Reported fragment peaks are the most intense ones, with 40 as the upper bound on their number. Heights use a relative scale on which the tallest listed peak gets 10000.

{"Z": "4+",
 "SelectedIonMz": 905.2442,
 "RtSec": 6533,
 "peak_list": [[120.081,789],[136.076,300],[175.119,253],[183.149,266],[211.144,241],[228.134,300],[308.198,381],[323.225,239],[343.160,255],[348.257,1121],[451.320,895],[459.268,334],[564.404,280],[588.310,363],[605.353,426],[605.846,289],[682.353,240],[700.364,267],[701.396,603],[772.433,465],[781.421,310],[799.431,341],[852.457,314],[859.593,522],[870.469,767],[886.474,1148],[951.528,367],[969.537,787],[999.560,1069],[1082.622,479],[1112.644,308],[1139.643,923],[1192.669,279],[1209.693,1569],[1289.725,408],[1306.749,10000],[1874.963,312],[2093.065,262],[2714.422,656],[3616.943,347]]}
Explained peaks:
175.119  y1
459.268  y4
588.310  y5
701.396  y6
772.433  y7
886.474  y8
999.560  y9
1112.644  y10
1209.693  y11
605.353  y11^2
1306.749  y12
700.364  b8
799.431  b9
870.469  b10
969.537  b11
1082.622  b12
1139.643  b13
1289.725  y12-NH3
682.353  b8-H2O
781.421  b9-H2O
852.457  b10-H2O
951.528  b11-H2O
1192.669  b14-H2O
183.149  internal LP-CO
211.144  internal LP
228.134  internal VQ
308.198  internal LPP
343.160  internal DVQ
120.081  imm F
Possible sequences:
1) AGTATGQIVAVIGAVVDVQFDEGLPPILNALEVQGR - probable
Error: +0.3 ppm
Share of listed intensity explained: 82%
Backbone bonds with an ion: 16 of 35
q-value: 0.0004
Measured neutral mass: 3616.948 Da
Stretches of unproven order: A1-I8, A14-L24, V33-G35

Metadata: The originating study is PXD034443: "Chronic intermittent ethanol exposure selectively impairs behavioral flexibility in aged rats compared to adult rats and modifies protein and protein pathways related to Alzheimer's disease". Source organism: Rattus norvegicus. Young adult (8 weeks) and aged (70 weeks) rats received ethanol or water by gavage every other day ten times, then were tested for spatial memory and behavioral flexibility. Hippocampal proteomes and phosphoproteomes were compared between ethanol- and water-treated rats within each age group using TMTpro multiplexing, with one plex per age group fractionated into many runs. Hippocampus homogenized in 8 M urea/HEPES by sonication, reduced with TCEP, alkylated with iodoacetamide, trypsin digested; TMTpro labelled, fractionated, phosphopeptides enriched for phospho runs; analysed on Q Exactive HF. The proteins underwent trypsin digestion. Instrument = Q Exactive HF.